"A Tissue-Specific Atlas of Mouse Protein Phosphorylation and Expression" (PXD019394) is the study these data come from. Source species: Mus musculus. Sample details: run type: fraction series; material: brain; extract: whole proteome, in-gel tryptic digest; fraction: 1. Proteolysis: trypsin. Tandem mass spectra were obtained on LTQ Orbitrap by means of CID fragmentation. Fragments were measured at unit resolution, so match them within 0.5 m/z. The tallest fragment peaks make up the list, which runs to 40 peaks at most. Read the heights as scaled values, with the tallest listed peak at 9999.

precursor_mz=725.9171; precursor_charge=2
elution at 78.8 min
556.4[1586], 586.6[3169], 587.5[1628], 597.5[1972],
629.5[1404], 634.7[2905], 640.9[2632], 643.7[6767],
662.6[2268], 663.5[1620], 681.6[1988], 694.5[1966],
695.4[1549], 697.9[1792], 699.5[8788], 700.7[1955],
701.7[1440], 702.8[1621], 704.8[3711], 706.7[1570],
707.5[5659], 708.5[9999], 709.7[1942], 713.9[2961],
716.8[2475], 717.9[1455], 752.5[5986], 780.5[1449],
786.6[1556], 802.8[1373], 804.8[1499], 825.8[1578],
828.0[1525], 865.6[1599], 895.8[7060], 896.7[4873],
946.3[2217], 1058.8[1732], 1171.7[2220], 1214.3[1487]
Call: KASVVTLPVYLNF, secure, 99%
Modifications: none | Mass error: -2.4 ppm | Backbone bonds with an ion: 6 of 12 | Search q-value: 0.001 | Observed mass: 1449.820 Da | Cleavage: one end was not made by the enzyme | Residues whose order the peaks leave open: K1-T6, P8-V9
Ions assigned: {"b7": 699.5, "b9": 895.8, "b12²⁺": 643.7, "y6": 752.5, "b9 iso1": 896.7, "b6 or b11²⁺": 586.6, "precursor-H2O²⁺": 716.8, "b11": 1171.7, "b7-H2O": 681.6, "b7 iso1": 700.7, "b10": 1058.8, "y7": 865.6, "y4": 556.4}